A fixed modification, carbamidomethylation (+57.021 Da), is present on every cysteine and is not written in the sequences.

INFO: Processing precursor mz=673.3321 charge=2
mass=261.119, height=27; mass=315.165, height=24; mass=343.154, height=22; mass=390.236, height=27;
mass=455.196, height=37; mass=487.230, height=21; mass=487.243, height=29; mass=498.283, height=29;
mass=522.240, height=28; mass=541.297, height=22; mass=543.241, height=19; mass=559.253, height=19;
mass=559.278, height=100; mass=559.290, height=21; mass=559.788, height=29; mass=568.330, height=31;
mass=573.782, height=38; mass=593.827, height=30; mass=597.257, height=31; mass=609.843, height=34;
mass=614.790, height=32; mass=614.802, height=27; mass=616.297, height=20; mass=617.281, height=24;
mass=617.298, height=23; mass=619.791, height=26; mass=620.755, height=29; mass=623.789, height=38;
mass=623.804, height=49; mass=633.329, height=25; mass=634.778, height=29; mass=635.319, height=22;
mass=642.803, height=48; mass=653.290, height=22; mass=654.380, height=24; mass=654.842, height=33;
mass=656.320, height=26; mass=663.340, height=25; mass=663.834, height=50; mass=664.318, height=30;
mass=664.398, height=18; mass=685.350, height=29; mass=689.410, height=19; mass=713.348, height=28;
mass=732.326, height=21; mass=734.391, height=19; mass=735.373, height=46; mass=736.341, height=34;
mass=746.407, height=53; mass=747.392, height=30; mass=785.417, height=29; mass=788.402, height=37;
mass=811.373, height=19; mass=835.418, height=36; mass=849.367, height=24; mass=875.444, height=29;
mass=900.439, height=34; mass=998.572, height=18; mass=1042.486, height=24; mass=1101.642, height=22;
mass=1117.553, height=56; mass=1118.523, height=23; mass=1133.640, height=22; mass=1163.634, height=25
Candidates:
* VEGGQEIDQDKK | confident
Elemental formula: C55H92N16O23; Precursor mass error: -1.8 ppm; Explained intensity: 23%; Cleavages seen: 6 of 11; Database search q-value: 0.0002; Protein match: VWA domain-containing protein (NEF87_000413, A0ABY6HKT9); Residues: 197-208; Protein's organism: Candidatus Lokiarchaeum; Neutral mass: 1344.650 Da
What each peak is: y10²⁺ = 559.278, y10 = 1117.553, y6 = 746.407, y11²⁺ = 623.804, y11-H2O²⁺ = 614.790, a7 = 685.350, y7 = 875.444, b7 = 713.348, y3 = 390.236, y5 = 633.329, y5-NH3 = 616.297

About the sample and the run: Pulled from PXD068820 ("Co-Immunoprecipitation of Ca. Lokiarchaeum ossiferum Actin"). In terms of species, the sample is from Candidatus Lokiarchaeum ossiferum. Experimental condition: material: formaldehyde-crosslinked cell lysate; treatment: anti-Lokiactin antibody pull-down; extract: immunoprecipitation, on-bead digest. Peptides were produced with trypsin as the protease. Which instrument? timsTOF HT.